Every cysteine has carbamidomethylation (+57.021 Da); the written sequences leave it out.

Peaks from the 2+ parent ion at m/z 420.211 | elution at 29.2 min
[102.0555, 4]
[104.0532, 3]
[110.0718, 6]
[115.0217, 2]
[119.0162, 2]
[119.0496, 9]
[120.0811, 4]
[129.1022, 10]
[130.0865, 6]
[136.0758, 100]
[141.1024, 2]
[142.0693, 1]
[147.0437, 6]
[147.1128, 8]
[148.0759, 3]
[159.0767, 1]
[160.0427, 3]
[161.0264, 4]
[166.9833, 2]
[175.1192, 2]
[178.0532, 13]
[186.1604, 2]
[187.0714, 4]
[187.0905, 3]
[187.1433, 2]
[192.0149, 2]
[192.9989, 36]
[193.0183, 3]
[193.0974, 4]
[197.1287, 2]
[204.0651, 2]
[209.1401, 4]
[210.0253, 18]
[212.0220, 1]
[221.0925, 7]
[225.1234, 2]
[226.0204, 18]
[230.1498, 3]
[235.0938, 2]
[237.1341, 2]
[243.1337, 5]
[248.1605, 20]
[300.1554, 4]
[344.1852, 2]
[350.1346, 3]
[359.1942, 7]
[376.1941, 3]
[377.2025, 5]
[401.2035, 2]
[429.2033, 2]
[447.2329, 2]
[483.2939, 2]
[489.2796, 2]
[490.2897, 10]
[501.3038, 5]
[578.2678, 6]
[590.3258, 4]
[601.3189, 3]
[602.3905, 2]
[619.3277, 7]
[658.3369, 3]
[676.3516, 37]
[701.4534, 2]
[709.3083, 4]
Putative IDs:
* YGELETK (confidence 0.99)
Calculated mass: 838.4072 Da | Share of listed intensity explained: 57% | Backbone bonds with an ion: 6 of 6 | Precursor neutral mass: 838.407 Da
Matched peaks: y1 +K 147.1128, y2 +T 248.1605, y3 +E 377.2025, y4 +L 490.2897, y5 +E 619.3277, y6 +G 676.3516, b2 +YG 221.0925, b3 +E 350.1346, y1-H2O 129.1022, y1-NH3 130.0865, y2-H2O 230.1498, y3-H2O 359.1942, y4-NH3++ 237.1341, y5-H2O 601.3189, y6-H2O 658.3369, a2 193.0974, int(GE-CO) 159.0767, int(GE) 187.0714, int(EL-H2O) 225.1234, int(EL) 243.1337, int(GEL) 300.1554, imm(E) 102.0555, imm(Y) 136.0758

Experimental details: Protease: trypsin. Peptides were fragmented with HCD and the spectra were recorded on Q Exactive.